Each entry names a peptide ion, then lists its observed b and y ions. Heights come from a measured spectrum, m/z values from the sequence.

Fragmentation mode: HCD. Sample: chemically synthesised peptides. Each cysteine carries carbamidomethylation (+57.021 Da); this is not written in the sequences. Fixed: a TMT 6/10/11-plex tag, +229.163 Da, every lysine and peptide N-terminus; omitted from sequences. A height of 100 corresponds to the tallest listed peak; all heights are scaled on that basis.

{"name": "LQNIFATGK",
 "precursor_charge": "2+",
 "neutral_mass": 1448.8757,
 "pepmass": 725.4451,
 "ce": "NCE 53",
 "peaks": [
  {"mz": 343.254, "intensity": 100, "annotation": "b1"},
  {"mz": 376.276, "intensity": 15, "annotation": "y1"},
  {"mz": 433.297, "intensity": 20, "annotation": "y2"},
  {"mz": 471.313, "intensity": 71, "annotation": "b2"},
  {"mz": 534.345, "intensity": 11, "annotation": "y3"},
  {"mz": 585.356, "intensity": 55, "annotation": "b3"},
  {"mz": 605.382, "intensity": 8, "annotation": "y4"},
  {"mz": 698.440, "intensity": 9, "annotation": "b4"},
  {"mz": 752.450, "intensity": 4, "annotation": "y5"},
  {"mz": 845.508, "intensity": 4, "annotation": "b5"},
  {"mz": 916.545, "intensity": 1, "annotation": "b6"}
]}

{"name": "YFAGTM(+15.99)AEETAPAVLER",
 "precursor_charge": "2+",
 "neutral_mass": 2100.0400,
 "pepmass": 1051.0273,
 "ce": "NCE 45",
 "peaks": [
  {"mz": 175.119, "intensity": 80, "annotation": "y1"},
  {"mz": 304.162, "intensity": 9, "annotation": "y2"},
  {"mz": 393.234, "intensity": 100, "annotation": "b1"},
  {"mz": 417.246, "intensity": 10, "annotation": "y3"},
  {"mz": 516.314, "intensity": 7, "annotation": "y4"},
  {"mz": 540.302, "intensity": 49, "annotation": "b2"},
  {"mz": 587.351, "intensity": 3, "annotation": "y5"},
  {"mz": 611.339, "intensity": 26, "annotation": "b3"},
  {"mz": 668.361, "intensity": 24, "annotation": "b4"},
  {"mz": 684.404, "intensity": 23, "annotation": "y6"},
  {"mz": 755.441, "intensity": 23, "annotation": "y7"},
  {"mz": 769.408, "intensity": 25, "annotation": "b5"},
  {"mz": 856.489, "intensity": 19, "annotation": "y8"},
  {"mz": 916.444, "intensity": 2, "annotation": "b6"},
  {"mz": 985.531, "intensity": 10, "annotation": "y9"},
  {"mz": 987.481, "intensity": 3, "annotation": "b7"},
  {"mz": 1114.574, "intensity": 4, "annotation": "y10"},
  {"mz": 1185.611, "intensity": 11, "annotation": "y11"}
]}

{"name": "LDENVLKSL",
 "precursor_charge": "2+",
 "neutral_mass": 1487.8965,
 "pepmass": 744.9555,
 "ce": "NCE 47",
 "peaks": [
  {"mz": 219.134, "intensity": 1, "annotation": "y2"},
  {"mz": 343.254, "intensity": 37, "annotation": "b1"},
  {"mz": 458.281, "intensity": 97, "annotation": "b2"},
  {"mz": 576.392, "intensity": 29, "annotation": "y3"},
  {"mz": 587.324, "intensity": 44, "annotation": "b3"},
  {"mz": 635.892, "intensity": 1, "annotation": "b7(2+)"},
  {"mz": 689.476, "intensity": 17, "annotation": "y4"},
  {"mz": 701.367, "intensity": 100, "annotation": "b4"},
  {"mz": 788.544, "intensity": 3, "annotation": "y5"},
  {"mz": 800.435, "intensity": 34, "annotation": "b5"},
  {"mz": 902.587, "intensity": 3, "annotation": "y6"},
  {"mz": 913.519, "intensity": 13, "annotation": "b6"},
  {"mz": 1031.630, "intensity": 2, "annotation": "y7"},
  {"mz": 1146.657, "intensity": 2, "annotation": "y8"}
]}

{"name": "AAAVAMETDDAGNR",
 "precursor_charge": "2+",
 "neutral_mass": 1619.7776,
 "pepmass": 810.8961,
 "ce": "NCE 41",
 "peaks": [
  {"mz": 175.119, "intensity": 38, "annotation": "y1"},
  {"mz": 289.162, "intensity": 3, "annotation": "y2"},
  {"mz": 301.207, "intensity": 41, "annotation": "b1"},
  {"mz": 346.183, "intensity": 6, "annotation": "y3"},
  {"mz": 372.244, "intensity": 46, "annotation": "b2"},
  {"mz": 417.220, "intensity": 100, "annotation": "y4"},
  {"mz": 443.282, "intensity": 61, "annotation": "b3"},
  {"mz": 532.247, "intensity": 34, "annotation": "y5"},
  {"mz": 542.350, "intensity": 39, "annotation": "b4"},
  {"mz": 613.387, "intensity": 44, "annotation": "b5"},
  {"mz": 647.274, "intensity": 3, "annotation": "y6"},
  {"mz": 744.428, "intensity": 13, "annotation": "b6"},
  {"mz": 748.322, "intensity": 10, "annotation": "y7"},
  {"mz": 873.470, "intensity": 8, "annotation": "b7"},
  {"mz": 877.365, "intensity": 3, "annotation": "y8"},
  {"mz": 1008.405, "intensity": 5, "annotation": "y9"},
  {"mz": 1079.442, "intensity": 7, "annotation": "y10"},
  {"mz": 1089.545, "intensity": 2, "annotation": "b9"},
  {"mz": 1178.511, "intensity": 6, "annotation": "y11"},
  {"mz": 1249.548, "intensity": 6, "annotation": "y12"},
  {"mz": 1275.609, "intensity": 2, "annotation": "b11"},
  {"mz": 1320.585, "intensity": 6, "annotation": "y13"}
]}

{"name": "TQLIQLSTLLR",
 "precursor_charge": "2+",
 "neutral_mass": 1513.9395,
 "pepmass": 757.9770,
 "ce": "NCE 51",
 "peaks": [
  {"mz": 175.119, "intensity": 85, "annotation": "y1"},
  {"mz": 288.203, "intensity": 8, "annotation": "y2"},
  {"mz": 331.218, "intensity": 43, "annotation": "b1"},
  {"mz": 401.287, "intensity": 5, "annotation": "y3"},
  {"mz": 459.276, "intensity": 99, "annotation": "b2"},
  {"mz": 502.335, "intensity": 4, "annotation": "y4"},
  {"mz": 572.361, "intensity": 100, "annotation": "b3"},
  {"mz": 589.367, "intensity": 5, "annotation": "y5"},
  {"mz": 685.445, "intensity": 40, "annotation": "b4"},
  {"mz": 702.451, "intensity": 8, "annotation": "y6"},
  {"mz": 813.503, "intensity": 27, "annotation": "b5"},
  {"mz": 830.509, "intensity": 2, "annotation": "y7"},
  {"mz": 926.587, "intensity": 3, "annotation": "b6"},
  {"mz": 943.594, "intensity": 2, "annotation": "y8"},
  {"mz": 1013.619, "intensity": 1, "annotation": "b7"},
  {"mz": 1056.678, "intensity": 1, "annotation": "y9"}
]}

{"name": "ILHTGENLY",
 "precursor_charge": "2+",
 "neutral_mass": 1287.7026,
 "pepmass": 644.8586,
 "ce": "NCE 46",
 "peaks": [
  {"mz": 182.081, "intensity": 2, "annotation": "y1"},
  {"mz": 343.254, "intensity": 56, "annotation": "b1"},
  {"mz": 347.726, "intensity": 8, "annotation": "b4(2+)"},
  {"mz": 376.237, "intensity": 8, "annotation": "b5(2+)"},
  {"mz": 440.758, "intensity": 3, "annotation": "b6(2+)"},
  {"mz": 456.338, "intensity": 100, "annotation": "b2"},
  {"mz": 593.397, "intensity": 15, "annotation": "b3"},
  {"mz": 694.445, "intensity": 2, "annotation": "b4"},
  {"mz": 751.466, "intensity": 1, "annotation": "b5"},
  {"mz": 880.509, "intensity": 1, "annotation": "b6"}
]}

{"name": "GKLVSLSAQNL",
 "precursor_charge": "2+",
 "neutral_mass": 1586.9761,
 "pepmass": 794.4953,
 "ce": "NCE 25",
 "peaks": [
  {"mz": 132.102, "intensity": 2, "annotation": "y1"},
  {"mz": 246.145, "intensity": 13, "annotation": "y2"},
  {"mz": 374.203, "intensity": 11, "annotation": "y3"},
  {"mz": 445.241, "intensity": 3, "annotation": "y4"},
  {"mz": 472.321, "intensity": 8, "annotation": "b5(2+)"},
  {"mz": 528.863, "intensity": 19, "annotation": "b6(2+)"},
  {"mz": 532.273, "intensity": 4, "annotation": "y5"},
  {"mz": 572.379, "intensity": 23, "annotation": "b7(2+)"},
  {"mz": 607.897, "intensity": 29, "annotation": "b8(2+)"},
  {"mz": 644.450, "intensity": 3, "annotation": "b2"},
  {"mz": 645.357, "intensity": 2, "annotation": "y6"},
  {"mz": 671.927, "intensity": 100, "annotation": "b9(2+)"},
  {"mz": 728.948, "intensity": 89, "annotation": "b10(2+)"},
  {"mz": 732.389, "intensity": 3, "annotation": "y7"},
  {"mz": 757.534, "intensity": 5, "annotation": "b3"},
  {"mz": 856.602, "intensity": 14, "annotation": "b4"},
  {"mz": 943.634, "intensity": 4, "annotation": "b5"},
  {"mz": 1056.718, "intensity": 8, "annotation": "b6"},
  {"mz": 1143.750, "intensity": 7, "annotation": "b7"},
  {"mz": 1214.787, "intensity": 9, "annotation": "b8"},
  {"mz": 1342.846, "intensity": 5, "annotation": "b9"}
]}

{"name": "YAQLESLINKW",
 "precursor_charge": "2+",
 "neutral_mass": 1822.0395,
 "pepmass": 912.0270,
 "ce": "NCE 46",
 "peaks": [
  {"mz": 393.234, "intensity": 84, "annotation": "b1"},
  {"mz": 464.271, "intensity": 73, "annotation": "b2"},
  {"mz": 562.355, "intensity": 16, "annotation": "y2"},
  {"mz": 592.329, "intensity": 100, "annotation": "b3"},
  {"mz": 676.398, "intensity": 22, "annotation": "y3"},
  {"mz": 705.413, "intensity": 33, "annotation": "b4"},
  {"mz": 789.482, "intensity": 8, "annotation": "y4"},
  {"mz": 834.456, "intensity": 50, "annotation": "b5"},
  {"mz": 902.566, "intensity": 2, "annotation": "y5"},
  {"mz": 921.488, "intensity": 41, "annotation": "b6"},
  {"mz": 989.598, "intensity": 6, "annotation": "y6"},
  {"mz": 1034.572, "intensity": 10, "annotation": "b7"},
  {"mz": 1118.641, "intensity": 2, "annotation": "y7"},
  {"mz": 1147.656, "intensity": 3, "annotation": "b8"}
]}

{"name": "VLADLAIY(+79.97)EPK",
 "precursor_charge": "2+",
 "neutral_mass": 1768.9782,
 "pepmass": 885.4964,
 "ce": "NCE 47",
 "peaks": [
  {"mz": 329.239, "intensity": 100, "annotation": "b1"},
  {"mz": 376.276, "intensity": 26, "annotation": "y1"},
  {"mz": 442.323, "intensity": 43, "annotation": "b2"},
  {"mz": 473.328, "intensity": 83, "annotation": "y2"},
  {"mz": 513.360, "intensity": 18, "annotation": "b3"},
  {"mz": 602.371, "intensity": 4, "annotation": "y3"},
  {"mz": 628.387, "intensity": 100, "annotation": "b4"},
  {"mz": 741.471, "intensity": 26, "annotation": "b5"},
  {"mz": 812.508, "intensity": 23, "annotation": "b6"},
  {"mz": 845.401, "intensity": 2, "annotation": "y4"},
  {"mz": 925.592, "intensity": 4, "annotation": "b7"},
  {"mz": 958.485, "intensity": 1, "annotation": "y5"}
]}

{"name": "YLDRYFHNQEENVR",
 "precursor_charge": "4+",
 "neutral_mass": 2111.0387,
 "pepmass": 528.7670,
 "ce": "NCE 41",
 "peaks": [
  {"mz": 175.119, "intensity": 68, "annotation": "y1"},
  {"mz": 274.187, "intensity": 23, "annotation": "y2"},
  {"mz": 388.230, "intensity": 48, "annotation": "y3"},
  {"mz": 389.226, "intensity": 78, "annotation": "b4(2+)"},
  {"mz": 393.234, "intensity": 25, "annotation": "b1"},
  {"mz": 408.884, "intensity": 12, "annotation": "b7(3+)"},
  {"mz": 446.898, "intensity": 31, "annotation": "b8(3+)"},
  {"mz": 470.758, "intensity": 31, "annotation": "b5(2+)"},
  {"mz": 489.584, "intensity": 6, "annotation": "b9(3+)"},
  {"mz": 506.318, "intensity": 14, "annotation": "b2"},
  {"mz": 517.273, "intensity": 71, "annotation": "y4"},
  {"mz": 544.292, "intensity": 100, "annotation": "b6(2+)"},
  {"mz": 612.822, "intensity": 72, "annotation": "b7(2+)"},
  {"mz": 621.345, "intensity": 52, "annotation": "b3"},
  {"mz": 646.315, "intensity": 52, "annotation": "y5"},
  {"mz": 669.843, "intensity": 22, "annotation": "b8(2+)"},
  {"mz": 733.873, "intensity": 5, "annotation": "b9(2+)"},
  {"mz": 774.374, "intensity": 19, "annotation": "y6"},
  {"mz": 888.417, "intensity": 10, "annotation": "y7"},
  {"mz": 1087.577, "intensity": 7, "annotation": "b6"}
]}